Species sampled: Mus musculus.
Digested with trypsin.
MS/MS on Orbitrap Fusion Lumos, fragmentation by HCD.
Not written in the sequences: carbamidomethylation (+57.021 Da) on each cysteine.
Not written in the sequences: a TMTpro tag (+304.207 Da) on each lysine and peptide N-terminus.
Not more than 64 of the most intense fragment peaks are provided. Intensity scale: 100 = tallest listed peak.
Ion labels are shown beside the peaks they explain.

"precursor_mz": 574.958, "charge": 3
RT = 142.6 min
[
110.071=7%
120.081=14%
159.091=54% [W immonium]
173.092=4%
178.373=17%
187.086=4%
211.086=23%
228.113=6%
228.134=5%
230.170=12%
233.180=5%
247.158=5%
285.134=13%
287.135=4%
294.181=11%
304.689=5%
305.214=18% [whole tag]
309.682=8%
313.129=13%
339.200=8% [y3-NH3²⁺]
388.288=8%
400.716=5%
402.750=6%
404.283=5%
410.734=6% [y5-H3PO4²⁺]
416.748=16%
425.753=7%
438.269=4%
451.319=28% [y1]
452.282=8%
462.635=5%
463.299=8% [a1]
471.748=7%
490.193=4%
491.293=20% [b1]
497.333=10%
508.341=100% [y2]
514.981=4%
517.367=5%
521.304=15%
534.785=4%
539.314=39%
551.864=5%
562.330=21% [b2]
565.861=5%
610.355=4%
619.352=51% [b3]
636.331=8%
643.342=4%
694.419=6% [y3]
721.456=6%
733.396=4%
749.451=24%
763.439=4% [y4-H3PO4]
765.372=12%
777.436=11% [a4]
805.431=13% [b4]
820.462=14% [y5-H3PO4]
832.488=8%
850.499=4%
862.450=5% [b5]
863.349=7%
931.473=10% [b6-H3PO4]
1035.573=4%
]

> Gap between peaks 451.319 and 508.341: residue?
The spacing comes out at 57.022. That corresponds to glycine (G), residue mass 57.021.

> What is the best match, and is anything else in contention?
WAGWGS(+79.97)WGK (prob. 99%)

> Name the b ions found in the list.
b1, b2, b3, b4 and b5.